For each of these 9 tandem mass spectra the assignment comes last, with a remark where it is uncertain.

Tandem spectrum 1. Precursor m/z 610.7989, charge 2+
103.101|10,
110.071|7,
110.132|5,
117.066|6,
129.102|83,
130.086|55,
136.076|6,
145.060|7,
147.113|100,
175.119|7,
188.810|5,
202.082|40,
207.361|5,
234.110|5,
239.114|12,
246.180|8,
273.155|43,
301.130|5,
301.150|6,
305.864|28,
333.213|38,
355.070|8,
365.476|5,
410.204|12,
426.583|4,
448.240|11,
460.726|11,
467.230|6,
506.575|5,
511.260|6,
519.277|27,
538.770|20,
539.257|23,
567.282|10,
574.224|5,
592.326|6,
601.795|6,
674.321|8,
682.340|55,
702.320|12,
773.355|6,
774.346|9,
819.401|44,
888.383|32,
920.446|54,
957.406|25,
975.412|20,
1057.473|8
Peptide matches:
  GSRTHYADSVK (very high, 99%)
Peak annotations: 147.113 (y1); 246.180 (y2); 333.213 (y3); 448.240 (y4); 519.277 (y5); 682.340 (y6); 819.401 (y7); 410.204 (y7^2); 920.446 (y8); 460.726 (y8^2); 538.770 (y9^2); 145.060 (b2); 702.320 (b6); 773.355 (b7); 888.383 (b8); 975.412 (b9); 129.102 (y1-H2O); 130.086 (y1-NH3); 957.406 (b9-H2O); 1057.473 (b10-NH3); 117.066 (a2); 601.795 (prec-H2O^2); 239.114 (internal TH); 301.130 (internal HY); 110.071 (Imm-H); 136.076 (Imm-Y)

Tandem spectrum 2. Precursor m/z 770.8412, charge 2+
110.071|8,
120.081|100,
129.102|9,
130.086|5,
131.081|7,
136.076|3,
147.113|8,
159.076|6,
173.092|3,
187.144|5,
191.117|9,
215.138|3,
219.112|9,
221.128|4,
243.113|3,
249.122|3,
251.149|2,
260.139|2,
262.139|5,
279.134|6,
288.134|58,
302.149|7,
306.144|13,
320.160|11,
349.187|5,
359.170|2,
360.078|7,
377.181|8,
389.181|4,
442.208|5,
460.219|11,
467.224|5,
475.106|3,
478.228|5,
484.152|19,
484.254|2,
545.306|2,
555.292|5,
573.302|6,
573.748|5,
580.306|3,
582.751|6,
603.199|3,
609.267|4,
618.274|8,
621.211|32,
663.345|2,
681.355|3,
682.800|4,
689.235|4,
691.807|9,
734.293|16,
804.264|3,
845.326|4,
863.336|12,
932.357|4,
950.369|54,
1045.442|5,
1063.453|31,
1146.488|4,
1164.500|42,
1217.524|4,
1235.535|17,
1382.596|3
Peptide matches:
  GTFATLSELHC[+119.0041]DK (low, 40%)
Peak annotations: 147.113 (y1); 262.139 (y2); 484.152 (y3); 621.211 (y4); 734.293 (y5); 863.336 (y6); 950.369 (y7); 1063.453 (y8); 1164.500 (y9); 582.751 (y9^2); 1235.535 (y10); 618.274 (y10^2); 1382.596 (y11); 691.807 (y11^2); 159.076 (b2); 306.144 (b3); 377.181 (b4); 478.228 (b5); 129.102 (y1-H2O); 130.086 (y1-NH3); 603.199 (y4-H2O); 845.326 (y6-H2O); 932.357 (y7-H2O); 1045.442 (y8-H2O); 1146.488 (y9-H2O); 573.748 (y9-H2O^2); 1217.524 (y10-H2O); 609.267 (y10-H2O^2); 682.800 (y11-H2O^2); 288.134 (b3-H2O); 359.170 (b4-H2O); 460.219 (b5-H2O); 573.302 (b6-H2O); 131.081 (a2); 349.187 (a4); 173.092 (internal AT); 187.144 (internal TL-CO); 191.117 (internal FA-CO); 215.138 (internal TL); 219.112 (internal FA); 221.128 (internal TF-CO); 249.122 (internal TF); 251.149 (internal LH); 302.149 (internal TFA-H2O); 320.160 (internal TFA); 360.078 (internal HC[+119.0041]); 467.224 (internal SELH); 475.106 (internal HC[+119.0041]D); 110.071 (Imm-H); 120.081 (Imm-F)

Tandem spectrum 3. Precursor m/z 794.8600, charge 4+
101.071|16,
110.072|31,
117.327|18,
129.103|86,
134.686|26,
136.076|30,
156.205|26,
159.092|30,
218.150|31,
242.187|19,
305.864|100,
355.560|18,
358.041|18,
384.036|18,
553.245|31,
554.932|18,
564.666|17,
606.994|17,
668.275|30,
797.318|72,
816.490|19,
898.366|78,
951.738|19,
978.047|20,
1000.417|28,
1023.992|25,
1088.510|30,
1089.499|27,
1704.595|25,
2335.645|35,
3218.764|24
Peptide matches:
  LKCDEWSVNSVGKIECVSAETTEDC[+119.0041]IAK (low, 40%)
Peak annotations: 218.150 (y2); 553.245 (y4); 668.275 (y5); 797.318 (y6); 898.366 (y7); 242.187 (b2); 129.103 (y1-H2O); 159.092 (Imm-W)

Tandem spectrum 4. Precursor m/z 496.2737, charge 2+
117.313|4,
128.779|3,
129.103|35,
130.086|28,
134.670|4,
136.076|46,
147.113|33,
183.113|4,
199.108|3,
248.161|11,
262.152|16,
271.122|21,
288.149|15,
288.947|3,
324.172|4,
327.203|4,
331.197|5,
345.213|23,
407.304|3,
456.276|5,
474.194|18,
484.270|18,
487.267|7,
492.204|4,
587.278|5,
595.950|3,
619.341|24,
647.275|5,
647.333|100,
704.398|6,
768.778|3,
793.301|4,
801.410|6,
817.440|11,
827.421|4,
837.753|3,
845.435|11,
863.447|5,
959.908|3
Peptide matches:
  MRPVYPTK (very high, 99%)
Peak annotations: 147.113 (y1); 248.161 (y2); 345.213 (y3); 704.398 (y6); 288.149 (b2); 484.270 (b4); 647.333 (b5); 324.172 (b5^2); 845.435 (b7); 129.103 (y1-H2O); 130.086 (y1-NH3); 327.203 (y3-H2O); 271.122 (b2-NH3); 827.421 (b7-H2O); 456.276 (a4); 619.341 (a5); 817.440 (a7); 487.267 (prec-H2O^2); 199.108 (internal PT); 136.076 (Imm-Y)

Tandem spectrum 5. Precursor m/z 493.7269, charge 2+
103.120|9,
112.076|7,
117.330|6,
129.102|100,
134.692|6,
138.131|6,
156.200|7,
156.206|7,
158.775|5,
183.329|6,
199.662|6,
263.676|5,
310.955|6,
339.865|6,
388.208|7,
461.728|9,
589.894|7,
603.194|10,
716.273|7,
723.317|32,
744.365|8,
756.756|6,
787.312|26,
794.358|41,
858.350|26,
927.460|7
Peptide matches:
  KAALSM[+15.9949]C[+119.0041]K (low, 40%)
Peak annotations: 603.194 (y4); 716.273 (y5); 787.312 (y6); 858.350 (y7); 129.102 (y1-H2O); 723.317 (y6-CH4SO); 794.358 (y7-CH4SO); 461.728 (prec-CH4SO^2)

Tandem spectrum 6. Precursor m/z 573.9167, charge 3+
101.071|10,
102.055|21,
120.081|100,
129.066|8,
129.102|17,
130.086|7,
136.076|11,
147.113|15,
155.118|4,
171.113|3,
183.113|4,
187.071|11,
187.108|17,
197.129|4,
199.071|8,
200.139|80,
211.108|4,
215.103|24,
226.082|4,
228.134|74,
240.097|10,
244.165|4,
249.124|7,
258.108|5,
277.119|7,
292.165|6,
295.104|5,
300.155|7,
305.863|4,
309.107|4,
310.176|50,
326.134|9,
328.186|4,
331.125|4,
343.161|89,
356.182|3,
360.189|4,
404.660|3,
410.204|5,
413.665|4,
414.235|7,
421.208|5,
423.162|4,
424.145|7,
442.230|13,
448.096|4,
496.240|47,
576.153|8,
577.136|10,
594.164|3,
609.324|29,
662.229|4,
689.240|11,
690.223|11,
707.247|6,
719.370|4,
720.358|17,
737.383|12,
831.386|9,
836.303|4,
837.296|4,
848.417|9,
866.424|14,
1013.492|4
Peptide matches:
  QNC[+119.0041]ELFEQLGEYK (low, 40%)
Peak annotations: 147.113 (y1); 310.176 (y2); 496.240 (y4); 609.324 (y5); 737.383 (y6); 866.424 (y7); 1013.492 (y8); 594.164 (b4); 707.247 (b5); 129.102 (y1-H2O); 130.086 (y1-NH3); 292.165 (y2-H2O); 421.208 (y3-H2O); 211.108 (y3-H2O^2); 719.370 (y6-H2O); 720.358 (y6-NH3); 360.189 (y6-H2O^2); 848.417 (y7-H2O); 226.082 (b2-NH3); 448.096 (b3-NH3); 576.153 (b4-H2O); 577.136 (b4-NH3); 689.240 (b5-H2O); 690.223 (b5-NH3); 836.303 (b6-H2O); 837.296 (b6-NH3); 101.071 (a1); 171.113 (internal LG); 187.071 (internal GE); 240.097 (internal EQ-H2O); 249.124 (internal FE-CO); 258.108 (internal EQ); 277.119 (internal FE); 300.155 (internal LGE); 102.055 (Imm-E); 120.081 (Imm-F); 136.076 (Imm-Y)

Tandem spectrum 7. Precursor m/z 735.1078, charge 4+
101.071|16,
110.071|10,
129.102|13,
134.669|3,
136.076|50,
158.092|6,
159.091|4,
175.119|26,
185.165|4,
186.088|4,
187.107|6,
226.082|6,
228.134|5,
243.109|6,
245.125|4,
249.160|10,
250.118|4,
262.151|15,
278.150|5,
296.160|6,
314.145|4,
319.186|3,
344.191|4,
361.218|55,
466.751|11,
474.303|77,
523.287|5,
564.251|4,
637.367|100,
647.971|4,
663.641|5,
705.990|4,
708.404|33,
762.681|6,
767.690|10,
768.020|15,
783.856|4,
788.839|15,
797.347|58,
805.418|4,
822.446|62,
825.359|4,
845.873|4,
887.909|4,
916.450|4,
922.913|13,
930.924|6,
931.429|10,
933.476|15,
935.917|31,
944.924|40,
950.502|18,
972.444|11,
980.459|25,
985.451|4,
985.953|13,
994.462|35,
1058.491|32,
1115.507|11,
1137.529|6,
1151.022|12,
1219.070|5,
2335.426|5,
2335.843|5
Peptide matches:
  WTGRP[+15.9949]TCRDTSCVNPPTVQNAYIVSR (very low, 20%)
  W[+15.9949]TGRPTCRDTSCVNPPTVQNAYIVSR (very low, 10%)
Positional isomers that this scan does not fully resolve.
Peak annotations (first sequence): 175.119 (y1); 262.151 (y2); 361.218 (y3); 474.303 (y4); 637.367 (y5); 319.186 (y5^2); 708.404 (y6); 822.446 (y7); 950.502 (y8); 797.347 (b14^2); 845.873 (b15^2); 564.251 (b15^3); 944.924 (b17^2); 994.462 (b18^2); 1058.491 (b19^2); 705.990 (b19^3); 1115.507 (b20^2); 1151.022 (b21^2); 767.690 (b21^3); 158.092 (y1-NH3); 245.125 (y2-NH3); 344.191 (y3-NH3); 805.418 (y7-NH3); 933.476 (y8-NH3); 466.751 (y8-H2O^2); 916.450 (y17-NH3^2); 788.839 (b14-NH3^2); 935.917 (b17-H2O^2); 985.451 (b18-H2O^2); 985.953 (b18-NH3^2); 186.088 (internal NA); 187.107 (internal VS); 228.134 (internal VQ); 243.109 (internal QN); 278.150 (internal PPT-H2O); 296.160 (internal PPT); 314.145 (internal QNA); 523.287 (internal PPTVQ); 101.071 (Imm-Q); 136.076 (Imm-Y); 159.091 (Imm-W); 768.020 (b21^3 iso1)

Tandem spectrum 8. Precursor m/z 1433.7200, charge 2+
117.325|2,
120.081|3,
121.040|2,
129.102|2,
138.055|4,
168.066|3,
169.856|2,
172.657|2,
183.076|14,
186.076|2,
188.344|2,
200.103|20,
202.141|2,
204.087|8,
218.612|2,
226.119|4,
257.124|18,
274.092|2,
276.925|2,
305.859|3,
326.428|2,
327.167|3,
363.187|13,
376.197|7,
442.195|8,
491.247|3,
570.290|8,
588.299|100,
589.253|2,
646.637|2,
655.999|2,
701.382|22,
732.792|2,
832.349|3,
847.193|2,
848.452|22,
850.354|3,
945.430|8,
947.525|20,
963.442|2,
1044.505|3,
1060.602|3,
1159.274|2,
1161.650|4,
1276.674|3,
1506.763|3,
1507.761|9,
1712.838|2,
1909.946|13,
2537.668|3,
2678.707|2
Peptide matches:
  EKFTAFCKAQGFTEDTIVFLPQTDK isolated at M+2 (high, 90%)
Peak annotations: 363.187 (y3); 491.247 (y4); 588.299 (y5); 701.382 (y6); 848.452 (y7); 947.525 (y8); 1060.602 (y9); 1161.650 (y10); 1276.674 (y11); 1506.763 (y13); 1909.946 (y17); 129.102 (y1-H2O); 570.290 (y5-H2O); 200.103 (internal AQ); 226.119 (internal PQ); 257.124 (internal AQG); 327.167 (internal PQT); 442.195 (internal PQTD); 120.081 (Imm-F); 1507.761 (y13 iso1)

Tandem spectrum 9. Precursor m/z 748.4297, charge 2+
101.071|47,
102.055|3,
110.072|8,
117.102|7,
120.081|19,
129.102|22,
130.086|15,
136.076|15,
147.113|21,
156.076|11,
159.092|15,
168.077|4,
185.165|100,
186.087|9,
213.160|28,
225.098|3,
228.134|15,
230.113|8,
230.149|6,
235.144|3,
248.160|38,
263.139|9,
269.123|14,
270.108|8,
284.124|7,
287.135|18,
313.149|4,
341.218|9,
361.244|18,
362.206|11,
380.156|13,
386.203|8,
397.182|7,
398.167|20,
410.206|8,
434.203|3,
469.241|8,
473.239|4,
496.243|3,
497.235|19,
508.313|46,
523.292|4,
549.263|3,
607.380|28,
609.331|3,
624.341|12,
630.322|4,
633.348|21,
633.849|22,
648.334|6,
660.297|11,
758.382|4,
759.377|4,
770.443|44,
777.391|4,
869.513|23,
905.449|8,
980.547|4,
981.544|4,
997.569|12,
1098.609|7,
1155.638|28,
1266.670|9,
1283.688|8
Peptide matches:
  LVQGTQVYVFLTK (very high, 99%)
Peak annotations: 147.113 (y1); 248.160 (y2); 361.244 (y3); 508.313 (y4); 607.380 (y5); 770.443 (y6); 869.513 (y7); 997.569 (y8); 1098.609 (y9); 1155.638 (y10); 1283.688 (y11); 213.160 (b2); 341.218 (b3); 129.102 (y1-H2O); 130.086 (y1-NH3); 230.149 (y2-H2O); 980.547 (y8-NH3); 1266.670 (y11-NH3); 633.348 (y11-H2O^2); 609.331 (b6-H2O); 185.165 (a2); 186.087 (internal QG); 228.134 (internal VQ); 230.113 (internal TQ); 235.144 (internal VY-CO); 263.139 (internal VY); 269.123 (internal QGT-H2O); 287.135 (internal QGT); 362.206 (internal VYV); 386.203 (internal VQGT); 410.206 (internal YVF); 523.292 (internal YVFL); 101.071 (Imm-Q); 120.081 (Imm-F); 136.076 (Imm-Y); 633.849 (y11-H2O^2 iso1); 981.544 (y8-NH3 iso1)

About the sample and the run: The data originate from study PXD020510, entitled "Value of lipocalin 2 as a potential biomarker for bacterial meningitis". The sample material stems from Homo sapiens. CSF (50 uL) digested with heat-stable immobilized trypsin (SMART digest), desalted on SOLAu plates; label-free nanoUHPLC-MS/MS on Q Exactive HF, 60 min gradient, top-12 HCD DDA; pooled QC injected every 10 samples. Proteolysis was carried out with trypsin. Acquisition was done on Q Exactive HF.